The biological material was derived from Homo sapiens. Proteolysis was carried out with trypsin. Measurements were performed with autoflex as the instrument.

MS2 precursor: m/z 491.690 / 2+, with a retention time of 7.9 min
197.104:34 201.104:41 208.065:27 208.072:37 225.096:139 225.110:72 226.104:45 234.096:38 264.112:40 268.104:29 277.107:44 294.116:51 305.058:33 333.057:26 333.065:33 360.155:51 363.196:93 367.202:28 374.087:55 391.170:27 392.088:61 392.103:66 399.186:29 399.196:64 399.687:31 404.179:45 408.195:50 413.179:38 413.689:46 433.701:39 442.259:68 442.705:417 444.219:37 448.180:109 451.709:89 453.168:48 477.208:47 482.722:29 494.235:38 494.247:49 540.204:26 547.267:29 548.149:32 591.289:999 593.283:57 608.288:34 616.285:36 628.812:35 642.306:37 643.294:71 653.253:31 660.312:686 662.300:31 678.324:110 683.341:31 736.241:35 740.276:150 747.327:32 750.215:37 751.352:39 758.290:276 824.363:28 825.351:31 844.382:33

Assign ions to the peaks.
ion	m/z
y3	363.196
y4	494.235
y5	591.289
y6	758.290
y7(2+)	448.180
b2	225.096
b3	392.103
y4-NH3	477.208
y6-H3PO4	660.312
y6-H2O	740.276
y7-H3PO4(2+)	399.186
b3-H3PO4	294.116
b3-H2O	374.087
b4-H3PO4	391.170
a2	197.104
prec-H3PO4(2+)	442.705

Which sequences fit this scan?
SHS[+79.9663]PMSTR (prob. 0.99)